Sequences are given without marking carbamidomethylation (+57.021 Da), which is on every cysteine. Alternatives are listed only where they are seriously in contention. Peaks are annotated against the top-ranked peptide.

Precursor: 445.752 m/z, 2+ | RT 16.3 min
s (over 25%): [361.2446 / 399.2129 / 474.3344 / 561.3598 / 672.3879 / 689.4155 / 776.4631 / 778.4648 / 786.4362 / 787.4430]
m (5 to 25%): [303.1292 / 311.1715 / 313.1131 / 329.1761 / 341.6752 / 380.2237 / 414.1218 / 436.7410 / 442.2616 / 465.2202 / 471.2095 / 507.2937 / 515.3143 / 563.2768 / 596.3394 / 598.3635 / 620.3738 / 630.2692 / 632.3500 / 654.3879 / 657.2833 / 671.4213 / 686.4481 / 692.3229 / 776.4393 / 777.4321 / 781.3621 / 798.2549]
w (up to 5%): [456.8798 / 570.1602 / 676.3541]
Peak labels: 303.1292 is int(SQS) | 313.1131 is b3-NH3 | 361.2446 is y3 | 436.7410 is precursor-H2O 2+ | 474.3344 is y4 | 561.3598 is y5 | 671.4213 is y6-H2O | 672.3879 is y6-NH3 | 689.4155 is y6 | 776.4631 is y7
Peptide call: NSQSLLTK
ID confidence: 0.99
PTMs: none
Calculated monoisotopic mass: 889.4869 Da
Intensity explained: 41%
Cleavages seen: 5 of 7
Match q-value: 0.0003
Residues the ladder does not order: L6-K8

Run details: Source organism: Flavobacterium johnsoniae. Sample conditions: medium: CYE medium. Proteins were proteolysed with trypsin. Data acquired on timsTOF Pro.